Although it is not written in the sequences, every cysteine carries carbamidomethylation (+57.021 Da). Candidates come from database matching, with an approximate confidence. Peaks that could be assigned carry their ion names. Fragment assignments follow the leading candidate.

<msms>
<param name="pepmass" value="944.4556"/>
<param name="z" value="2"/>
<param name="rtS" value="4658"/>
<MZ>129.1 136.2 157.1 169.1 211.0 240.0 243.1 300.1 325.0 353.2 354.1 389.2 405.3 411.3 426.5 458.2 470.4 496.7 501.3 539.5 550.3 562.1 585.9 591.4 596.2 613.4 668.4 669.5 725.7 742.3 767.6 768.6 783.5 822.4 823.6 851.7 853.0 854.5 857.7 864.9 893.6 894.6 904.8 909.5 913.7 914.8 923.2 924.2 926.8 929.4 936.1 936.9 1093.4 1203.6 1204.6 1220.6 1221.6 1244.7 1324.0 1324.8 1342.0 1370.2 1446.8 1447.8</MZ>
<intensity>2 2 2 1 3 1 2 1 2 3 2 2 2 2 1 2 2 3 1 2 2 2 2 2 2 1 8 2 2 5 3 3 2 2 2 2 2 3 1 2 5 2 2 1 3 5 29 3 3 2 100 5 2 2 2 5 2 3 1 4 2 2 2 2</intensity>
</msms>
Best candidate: no reliable match
Observed mass: 1886.897 Da

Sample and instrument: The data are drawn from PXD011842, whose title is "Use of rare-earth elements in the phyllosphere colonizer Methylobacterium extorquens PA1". Organism(s): Methylorubrum extorquens PA1. Digestion of the proteins employed trypsin. The peptide ions were fragmented by HCD; the mass spectrometer was Orbitrap Fusion. Expect fragment mass errors of up to 0.5 m/z.